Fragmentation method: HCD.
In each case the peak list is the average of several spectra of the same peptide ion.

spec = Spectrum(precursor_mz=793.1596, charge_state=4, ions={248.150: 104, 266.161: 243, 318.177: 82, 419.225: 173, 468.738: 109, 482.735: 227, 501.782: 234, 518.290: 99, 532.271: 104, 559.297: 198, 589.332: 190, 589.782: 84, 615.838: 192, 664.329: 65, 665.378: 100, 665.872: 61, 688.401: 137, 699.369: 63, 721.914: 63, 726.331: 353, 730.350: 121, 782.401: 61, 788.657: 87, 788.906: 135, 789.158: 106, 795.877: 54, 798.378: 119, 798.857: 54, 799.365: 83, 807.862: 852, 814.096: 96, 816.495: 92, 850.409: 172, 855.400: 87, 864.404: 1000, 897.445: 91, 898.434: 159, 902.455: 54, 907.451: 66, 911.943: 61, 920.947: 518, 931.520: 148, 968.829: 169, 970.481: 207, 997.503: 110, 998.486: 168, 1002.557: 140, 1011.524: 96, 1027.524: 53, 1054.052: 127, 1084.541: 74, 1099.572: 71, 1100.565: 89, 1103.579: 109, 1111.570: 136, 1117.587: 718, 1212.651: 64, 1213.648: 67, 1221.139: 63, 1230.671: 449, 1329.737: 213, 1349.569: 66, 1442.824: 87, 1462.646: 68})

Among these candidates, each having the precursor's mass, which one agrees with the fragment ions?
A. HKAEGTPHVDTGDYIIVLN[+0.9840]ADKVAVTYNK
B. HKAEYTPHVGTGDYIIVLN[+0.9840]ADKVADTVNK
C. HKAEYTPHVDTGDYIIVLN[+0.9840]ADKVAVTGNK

C, HKAEYTPHVDTGDYIIVLN[+0.9840]ADKVAVTGNK. Ion matches (b and y): 4 for A, 11 for B and 33 for C.

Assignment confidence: high
Peak assignments: 318.177: y3; 419.225: y4; 518.290: y5; 589.332: y6; 688.401: y7; 816.495: y8; 931.520: y9; 1002.557: y10; 501.782: y10(2+); 1117.587: y11; 559.297: y11(2+); 1230.671: y12; 615.838: y12(2+); 1329.737: y13; 665.378: y13(2+); 1442.824: y14; 721.914: y14(2+); 1054.052: y20(2+); 1103.579: y21(2+); 814.096: y23(3+); 968.829: y27(3+); 1011.524: y28(3+); 266.161: b2; 730.350: b6; 482.735: b8(2+); 532.271: b9(2+); 589.782: b10(2+); 726.331: b13(2+); 807.862: b14(2+); 864.404: b15(2+); 920.947: b16(2+); 970.481: b17(2+); 1084.541: b19(2+); 1099.572: y11-H2O; 1100.565: y11-NH3; 1212.651: y12-H2O; 1213.648: y12-NH3; 248.150: b2-H2O; 798.857: b14-H2O(2+); 855.400: b15-H2O(2+); 911.943: b16-H2O(2+); 788.657: precursor-H2O(4+); 788.906: precursor-NH3(4+); 665.872: y13(2+) isotope; 789.158: precursor-NH3(4+) isotope; 799.365: b14-H2O(2+) isotope